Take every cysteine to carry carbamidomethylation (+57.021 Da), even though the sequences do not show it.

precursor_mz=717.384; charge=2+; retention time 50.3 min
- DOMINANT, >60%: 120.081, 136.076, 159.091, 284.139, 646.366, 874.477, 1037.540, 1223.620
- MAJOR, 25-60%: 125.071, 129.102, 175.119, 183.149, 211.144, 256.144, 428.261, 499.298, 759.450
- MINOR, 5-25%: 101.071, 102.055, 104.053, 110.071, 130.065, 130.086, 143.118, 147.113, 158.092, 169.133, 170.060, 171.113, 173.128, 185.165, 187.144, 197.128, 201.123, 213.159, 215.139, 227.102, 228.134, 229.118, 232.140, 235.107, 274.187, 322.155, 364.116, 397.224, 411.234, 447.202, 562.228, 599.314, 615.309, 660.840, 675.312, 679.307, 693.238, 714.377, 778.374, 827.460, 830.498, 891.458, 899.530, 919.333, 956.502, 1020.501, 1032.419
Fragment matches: {"Imm-F": 120.081, "Imm-Y": 136.076, "y1-NH3": 158.092, "Imm-W": 159.091, "internal PV-CO": 169.133, "y1": 175.119, "a2": 183.149, "internal PV": 197.128, "internal DL-CO": 201.123, "b2": 211.144, "internal DL": 229.118, "y2": 232.140, "internal PW-CO": 256.144, "internal PW": 284.139, "b3": 397.224, "y4-NH3": 411.234, "y4": 428.261, "internal PWY": 447.202, "y5": 499.298, "internal PWYD": 562.228, "y6": 646.366, "y11²⁺": 660.840, "b5": 675.312, "y7": 759.450, "y8": 874.477, "y9": 1037.540, "y10": 1223.620}
Candidate: LPWYDLFAPVGR (confident, 99%)
Chemical formula: C71H100N16O16
Backbone bonds with an ion: 10 of 11
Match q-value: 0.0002
Source protein: Oligoendopeptidase F (COPRO5265_0395, B5Y7L4)
Species: Coprothermobacter proteolyticus
Looks chimeric with: TDM[Oxidation]VDDPELVELVEM[Oxidation]EVR (3+), giving y2 274.187, b3 364.116, y5 679.307, b6 693.238, y6 778.374, y7 891.458, b8 919.333, y8 1020.501, b9 1032.419

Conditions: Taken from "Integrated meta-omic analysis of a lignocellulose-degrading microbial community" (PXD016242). The proteins were cleaved with trypsin. How were the spectra acquired? On Q Exactive, using HCD.